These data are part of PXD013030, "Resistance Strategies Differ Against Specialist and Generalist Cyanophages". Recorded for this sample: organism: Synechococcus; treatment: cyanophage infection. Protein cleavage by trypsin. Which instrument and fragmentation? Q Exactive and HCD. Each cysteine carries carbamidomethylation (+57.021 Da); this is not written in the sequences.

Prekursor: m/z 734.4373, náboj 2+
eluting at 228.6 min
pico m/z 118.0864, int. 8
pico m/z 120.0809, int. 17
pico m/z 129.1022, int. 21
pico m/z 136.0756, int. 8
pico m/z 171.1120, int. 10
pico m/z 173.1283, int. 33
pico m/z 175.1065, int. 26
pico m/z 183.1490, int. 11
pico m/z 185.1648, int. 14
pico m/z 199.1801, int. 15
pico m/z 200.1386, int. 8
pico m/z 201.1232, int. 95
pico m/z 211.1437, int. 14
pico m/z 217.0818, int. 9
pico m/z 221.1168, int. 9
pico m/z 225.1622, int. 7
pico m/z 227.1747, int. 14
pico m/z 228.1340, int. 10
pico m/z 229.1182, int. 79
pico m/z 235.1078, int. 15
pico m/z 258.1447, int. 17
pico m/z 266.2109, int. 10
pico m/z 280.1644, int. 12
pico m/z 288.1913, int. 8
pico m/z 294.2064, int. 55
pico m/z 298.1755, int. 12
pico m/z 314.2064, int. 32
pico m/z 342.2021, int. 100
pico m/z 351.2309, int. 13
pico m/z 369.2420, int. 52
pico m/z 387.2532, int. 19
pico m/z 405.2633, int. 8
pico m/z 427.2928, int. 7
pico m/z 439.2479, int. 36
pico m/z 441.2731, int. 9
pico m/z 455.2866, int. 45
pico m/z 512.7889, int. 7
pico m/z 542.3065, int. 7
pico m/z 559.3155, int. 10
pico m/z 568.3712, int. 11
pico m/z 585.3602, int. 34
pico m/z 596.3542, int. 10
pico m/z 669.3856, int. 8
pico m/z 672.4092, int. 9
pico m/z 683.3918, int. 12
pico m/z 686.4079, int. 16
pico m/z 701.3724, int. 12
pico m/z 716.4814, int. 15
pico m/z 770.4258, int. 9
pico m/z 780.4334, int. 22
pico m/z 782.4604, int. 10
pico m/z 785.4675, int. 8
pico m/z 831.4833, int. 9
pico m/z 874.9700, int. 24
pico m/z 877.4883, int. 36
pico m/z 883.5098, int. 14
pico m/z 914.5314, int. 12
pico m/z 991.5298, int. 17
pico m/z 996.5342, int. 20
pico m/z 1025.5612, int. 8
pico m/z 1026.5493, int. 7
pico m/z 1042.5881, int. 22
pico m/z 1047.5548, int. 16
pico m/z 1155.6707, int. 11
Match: DILLLDVTPLSLGV (prob. 99%)
Modifications: none
Chemical formula: C68H118N14O21
Theoretical neutral mass: 1466.8596 Da
Backbone bonds with an ion: 10 of 13
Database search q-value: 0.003
Measured neutral mass: 1466.860 Da
Peptide ends: one end was not made by the enzyme
Stretches of unproven order: D1-I2, P9-S11
Annotation:
pico m/z 118.0864, int. 8 <y1>
pico m/z 120.0809, int. 17 <?>
pico m/z 129.1022, int. 21 <?>
pico m/z 136.0756, int. 8 <?>
pico m/z 171.1120, int. 10 <?>
pico m/z 173.1283, int. 33 <?>
pico m/z 175.1065, int. 26 <y2>
pico m/z 183.1490, int. 11 <?>
pico m/z 185.1648, int. 14 <?>
pico m/z 199.1801, int. 15 <?>
pico m/z 200.1386, int. 8 <?>
pico m/z 201.1232, int. 95 <a2>
pico m/z 211.1437, int. 14 <?>
pico m/z 217.0818, int. 9 <?>
pico m/z 221.1168, int. 9 <?>
pico m/z 225.1622, int. 7 <?>
pico m/z 227.1747, int. 14 <?>
pico m/z 228.1340, int. 10 <?>
pico m/z 229.1182, int. 79 <b2>
pico m/z 235.1078, int. 15 <?>
pico m/z 258.1447, int. 17 <int(SLG)>
pico m/z 266.2109, int. 10 <?>
pico m/z 280.1644, int. 12 <int(VTP-H2O)>
pico m/z 288.1913, int. 8 <y3>
pico m/z 294.2064, int. 55 <?>
pico m/z 298.1755, int. 12 <int(VTP)>
pico m/z 314.2064, int. 32 <a3>
pico m/z 342.2021, int. 100 <b3>
pico m/z 351.2309, int. 13 <?>
pico m/z 369.2420, int. 52 <?>
pico m/z 387.2532, int. 19 <?>
pico m/z 405.2633, int. 8 <?>
pico m/z 427.2928, int. 7 <a4>
pico m/z 439.2479, int. 36 <?>
pico m/z 441.2731, int. 9 <int(LLDV)>
pico m/z 455.2866, int. 45 <b4>
pico m/z 512.7889, int. 7 <?>
pico m/z 542.3065, int. 7 <?>
pico m/z 559.3155, int. 10 <?>
pico m/z 568.3712, int. 11 <b5>
pico m/z 585.3602, int. 34 <y6>
pico m/z 596.3542, int. 10 <?>
pico m/z 669.3856, int. 8 <?>
pico m/z 672.4092, int. 9 <?>
pico m/z 683.3918, int. 12 <b6>
pico m/z 686.4079, int. 16 <y7>
pico m/z 701.3724, int. 12 <?>
pico m/z 716.4814, int. 15 <?>
pico m/z 770.4258, int. 9 <?>
pico m/z 780.4334, int. 22 <?>
pico m/z 782.4604, int. 10 <b7>
pico m/z 785.4675, int. 8 <y8>
pico m/z 831.4833, int. 9 <?>
pico m/z 874.9700, int. 24 <?>
pico m/z 877.4883, int. 36 <?>
pico m/z 883.5098, int. 14 <b8>
pico m/z 914.5314, int. 12 <?>
pico m/z 991.5298, int. 17 <?>
pico m/z 996.5342, int. 20 <?>
pico m/z 1025.5612, int. 8 <?>
pico m/z 1026.5493, int. 7 <?>
pico m/z 1042.5881, int. 22 <?>
pico m/z 1047.5548, int. 16 <?>
pico m/z 1155.6707, int. 11 <?>